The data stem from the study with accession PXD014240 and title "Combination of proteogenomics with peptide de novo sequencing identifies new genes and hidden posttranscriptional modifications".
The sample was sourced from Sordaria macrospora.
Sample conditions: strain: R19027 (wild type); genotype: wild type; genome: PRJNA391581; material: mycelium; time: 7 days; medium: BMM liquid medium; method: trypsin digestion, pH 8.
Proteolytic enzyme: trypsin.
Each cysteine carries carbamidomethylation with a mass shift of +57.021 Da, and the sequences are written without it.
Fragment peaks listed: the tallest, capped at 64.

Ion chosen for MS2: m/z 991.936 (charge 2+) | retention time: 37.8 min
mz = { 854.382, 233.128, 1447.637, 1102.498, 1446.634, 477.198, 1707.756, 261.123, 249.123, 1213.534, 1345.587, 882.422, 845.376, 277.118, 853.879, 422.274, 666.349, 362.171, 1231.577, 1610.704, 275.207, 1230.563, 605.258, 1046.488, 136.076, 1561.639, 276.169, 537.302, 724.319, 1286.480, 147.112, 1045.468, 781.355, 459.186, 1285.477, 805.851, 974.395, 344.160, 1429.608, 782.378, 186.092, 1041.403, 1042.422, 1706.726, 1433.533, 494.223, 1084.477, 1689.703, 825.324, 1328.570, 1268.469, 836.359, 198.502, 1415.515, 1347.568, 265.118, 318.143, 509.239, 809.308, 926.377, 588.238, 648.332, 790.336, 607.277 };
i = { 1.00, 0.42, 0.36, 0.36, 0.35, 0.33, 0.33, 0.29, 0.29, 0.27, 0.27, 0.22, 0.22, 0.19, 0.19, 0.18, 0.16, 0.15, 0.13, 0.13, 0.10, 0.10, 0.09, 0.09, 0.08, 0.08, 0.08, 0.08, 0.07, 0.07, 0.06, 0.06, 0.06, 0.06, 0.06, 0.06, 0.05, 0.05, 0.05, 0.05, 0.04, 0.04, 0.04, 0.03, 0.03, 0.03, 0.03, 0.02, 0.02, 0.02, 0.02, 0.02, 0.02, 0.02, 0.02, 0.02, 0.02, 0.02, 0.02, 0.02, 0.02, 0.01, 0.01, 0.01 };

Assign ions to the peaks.
- y1 +K, 147.112
- y2 +K, 275.207
- y3 +F, 422.274
- y4 +D, 537.302
- y5 +E, 666.349
- y7 +TD, 882.422
- y9 +GY, 1102.498
- y10 +Q, 1230.563
- y11 +D, 1345.587
- y12 +T, 1446.634
- y14++ +PY, 853.879
- b2 +FE, 277.118
- y5-H2O, 648.332
- y10-NH3, 1213.534
- y10-NH3++, 607.277
- y11-NH3, 1328.570
- y12-NH3, 1429.608
- a2, 249.123
- internal-PY-CO, 233.128
- internal-PY, 261.123
- internal-YT, 265.118
- internal-FK, 276.169
- internal-PYT-H2O, 344.160
- internal-PYT, 362.171
- internal-PYTD, 477.198
- internal-PYTDQ, 605.258
- Y immonium, 136.076
- y12 M+1, 1447.637

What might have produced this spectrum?
FEPYTDQGYTDEDFKK [confident]

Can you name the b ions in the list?
b2.

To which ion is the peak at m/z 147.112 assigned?
m/z 147.112 = y1; the last residue (K), charge 1+.